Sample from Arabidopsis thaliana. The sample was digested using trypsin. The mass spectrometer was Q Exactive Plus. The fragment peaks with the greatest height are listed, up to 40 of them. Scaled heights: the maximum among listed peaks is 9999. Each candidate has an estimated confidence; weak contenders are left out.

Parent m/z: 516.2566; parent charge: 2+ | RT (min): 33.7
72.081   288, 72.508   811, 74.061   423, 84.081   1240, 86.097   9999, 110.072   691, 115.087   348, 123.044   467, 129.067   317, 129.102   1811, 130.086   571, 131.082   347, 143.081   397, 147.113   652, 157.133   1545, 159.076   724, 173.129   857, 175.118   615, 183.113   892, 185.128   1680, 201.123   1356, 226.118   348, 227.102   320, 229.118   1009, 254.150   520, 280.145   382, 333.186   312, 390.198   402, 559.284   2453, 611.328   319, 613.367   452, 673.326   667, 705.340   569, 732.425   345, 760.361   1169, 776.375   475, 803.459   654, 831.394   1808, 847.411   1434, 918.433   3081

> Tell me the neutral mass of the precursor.
1030.499 Da, where the mass equals 2 times (m/z − 1.00728).

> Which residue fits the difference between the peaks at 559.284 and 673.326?
The gap is 114.042, which matches asparagine (N), residue mass 114.043.

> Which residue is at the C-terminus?
Arginine (R)

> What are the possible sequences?
ISASNPEGTR, probability 90%

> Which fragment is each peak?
{"imm. T": 74.06, "imm. L/I": 86.10, "internal SA-CO": 131.08, "internal SA": 159.08, "a2": 173.13, "y1": 175.12, "b2-H2O": 183.11, "b2": 201.12, "internal PE": 227.10, "b3-H2O": 254.15, "y5++": 280.15, "y3": 333.19, "y5": 559.28, "y6": 673.33, "y7": 760.36, "y8": 831.39, "y9": 918.43}
Apparently also in the isolation window: LAAAESVNEK (2+), giving y1 147.11, b2 185.13, y3 390.20, y6 705.34, y7 776.38, y8 847.41